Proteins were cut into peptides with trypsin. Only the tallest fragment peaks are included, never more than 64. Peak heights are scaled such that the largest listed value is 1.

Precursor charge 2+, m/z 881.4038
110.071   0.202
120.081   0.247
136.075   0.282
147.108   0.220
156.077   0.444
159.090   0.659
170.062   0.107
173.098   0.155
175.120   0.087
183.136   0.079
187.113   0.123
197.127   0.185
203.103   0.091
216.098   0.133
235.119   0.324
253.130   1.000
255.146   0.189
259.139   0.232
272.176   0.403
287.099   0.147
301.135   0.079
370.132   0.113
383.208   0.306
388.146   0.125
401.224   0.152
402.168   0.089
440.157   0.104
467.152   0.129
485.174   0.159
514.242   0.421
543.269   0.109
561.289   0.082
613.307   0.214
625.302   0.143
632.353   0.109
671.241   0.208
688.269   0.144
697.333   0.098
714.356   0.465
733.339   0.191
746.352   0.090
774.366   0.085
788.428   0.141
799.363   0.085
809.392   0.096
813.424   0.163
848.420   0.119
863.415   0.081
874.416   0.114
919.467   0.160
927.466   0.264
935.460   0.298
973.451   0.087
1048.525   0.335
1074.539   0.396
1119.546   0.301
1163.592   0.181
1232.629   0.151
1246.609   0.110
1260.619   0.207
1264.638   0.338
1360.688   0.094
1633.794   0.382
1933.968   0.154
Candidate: DGNTNWFNVTVFNPH (prob. 0.99)
Modified residues: none; Mass error: +1.3 ppm; Measured neutral mass: 1760.793 Da; Peptide ends: one end was not made by the enzyme; Order not fixed by the main ion series: D1-N3, F12-N13
Ions assigned: 110.07 [Imm-H], 120.08 [Imm-F], 156.08 [y1+], 159.09 [Imm-W], 216.10 [internal NT], 235.12 [y2-H2O+], 253.13 [y2+], 287.10 [b3+], 370.13 [b4-H2O+], 388.15 [b4+], 514.24 [y4+], 613.31 [y5+], 671.24 [b6-NH3+], 688.27 [b6+], 697.33 [y6-NH3+], 714.36 [y6+], 813.42 [y7+], 927.47 [y8+], 1074.54 [y9+], 1260.62 [y10+]